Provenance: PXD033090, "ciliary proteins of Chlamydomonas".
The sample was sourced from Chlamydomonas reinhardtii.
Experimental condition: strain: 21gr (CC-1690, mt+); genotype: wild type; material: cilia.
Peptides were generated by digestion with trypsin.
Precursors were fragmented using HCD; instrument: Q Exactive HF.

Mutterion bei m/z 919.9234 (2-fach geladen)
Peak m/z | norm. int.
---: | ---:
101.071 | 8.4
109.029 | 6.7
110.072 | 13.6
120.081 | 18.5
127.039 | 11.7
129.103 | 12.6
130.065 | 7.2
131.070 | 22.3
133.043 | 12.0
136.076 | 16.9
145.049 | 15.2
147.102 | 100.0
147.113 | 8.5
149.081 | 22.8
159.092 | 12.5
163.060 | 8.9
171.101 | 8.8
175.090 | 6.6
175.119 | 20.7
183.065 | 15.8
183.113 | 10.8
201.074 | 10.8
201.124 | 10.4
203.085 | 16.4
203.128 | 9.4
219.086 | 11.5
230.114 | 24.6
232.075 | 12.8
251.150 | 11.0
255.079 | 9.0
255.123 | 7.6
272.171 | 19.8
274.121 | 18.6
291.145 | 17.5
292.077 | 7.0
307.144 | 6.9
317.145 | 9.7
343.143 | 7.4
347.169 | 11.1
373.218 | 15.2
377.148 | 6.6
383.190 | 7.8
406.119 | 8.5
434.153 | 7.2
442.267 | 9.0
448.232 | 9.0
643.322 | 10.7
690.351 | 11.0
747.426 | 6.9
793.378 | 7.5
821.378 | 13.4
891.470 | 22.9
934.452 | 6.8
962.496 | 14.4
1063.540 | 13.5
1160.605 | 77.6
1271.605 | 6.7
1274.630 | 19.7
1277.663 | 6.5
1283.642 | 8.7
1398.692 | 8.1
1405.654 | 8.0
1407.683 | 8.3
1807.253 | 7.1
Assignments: 175.12 y1 +R, 272.17 y2 +P, 373.22 y3 +T, 891.47 y8, 962.50 y9 +A, 1063.54 y10 +T, 1160.61 y11 +P, 203.09 b2 +MA, 274.12 b3 +A, 434.15 b4 +C[Carbamidomethyl], 175.09 a2, 230.11 int(TAG), 317.15 int(TAGS), 343.14 int(MNP), 406.12 int(C[Carbamidomethyl]MN), 120.08 imm. F, 133.04 imm. C(cam)
Top candidate: MAAC[Carbamidomethyl]MNPTAGSFNITPR
Assignment confidence: very high, 99%
Other possibilities: none
Mods: carbamidomethylation on C4
Theoretical neutral mass: 1837.8273 Da
Precursor error: +2.7 ppm
Matched intensity: 35%
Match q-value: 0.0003
Observed mass: 1837.832 Da
Peptide ends: one end was not made by the enzyme
Order taken from the database: M1-A2, M5-N6, G10-I14